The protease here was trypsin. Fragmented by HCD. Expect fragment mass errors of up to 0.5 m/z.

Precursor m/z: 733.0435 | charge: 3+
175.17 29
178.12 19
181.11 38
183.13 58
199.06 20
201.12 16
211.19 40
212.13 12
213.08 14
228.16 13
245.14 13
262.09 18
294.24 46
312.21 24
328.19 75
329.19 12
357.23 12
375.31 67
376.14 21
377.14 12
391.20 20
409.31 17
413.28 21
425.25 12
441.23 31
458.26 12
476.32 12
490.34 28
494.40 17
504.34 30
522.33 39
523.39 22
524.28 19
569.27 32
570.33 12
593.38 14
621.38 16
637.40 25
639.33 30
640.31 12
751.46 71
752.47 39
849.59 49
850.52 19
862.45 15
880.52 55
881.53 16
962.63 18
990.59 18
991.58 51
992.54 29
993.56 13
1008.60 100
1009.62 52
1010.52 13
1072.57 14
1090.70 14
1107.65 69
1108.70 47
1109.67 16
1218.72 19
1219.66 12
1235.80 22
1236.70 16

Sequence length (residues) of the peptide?
Residues: 19.

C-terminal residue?
Arginine (R)

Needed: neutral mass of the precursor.
Neutral mass: 2196.109 Da; formula: (m/z − 1.00728) × 3.

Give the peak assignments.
[(175.17, "y1 +R"), (262.09, "y2 +S"), (375.31, "y3 +L"), (490.34, "y4 +D"), (637.40, "y5 +F"), (751.46, "y6 +N"), (880.52, "y7 +E"), (1008.60, "y8 +Q"), (1107.65, "y9 +V"), (1235.80, "y10 +Q"), (211.19, "b2 +PL"), (409.31, "b4 +PT"), (522.33, "b5 +L"), (849.59, "b8 +PDD"), (962.63, "b9 +I"), (1090.70, "b10 +Q"), (862.45, "y7-18"), (990.59, "y8-18"), (183.13, "a2"), (494.40, "a5"), (376.14, "y3+i"), (752.47, "y6+i"), (850.52, "b8+i"), (881.53, "y7+i"), (1009.62, "y8+i"), (1108.70, "y9+i"), (1236.70, "y10+i")]

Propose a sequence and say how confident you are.
PLPTLPDDIQVQENFDLSR (99%)

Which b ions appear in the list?
b2, b4, b5, b8, b9 and b10.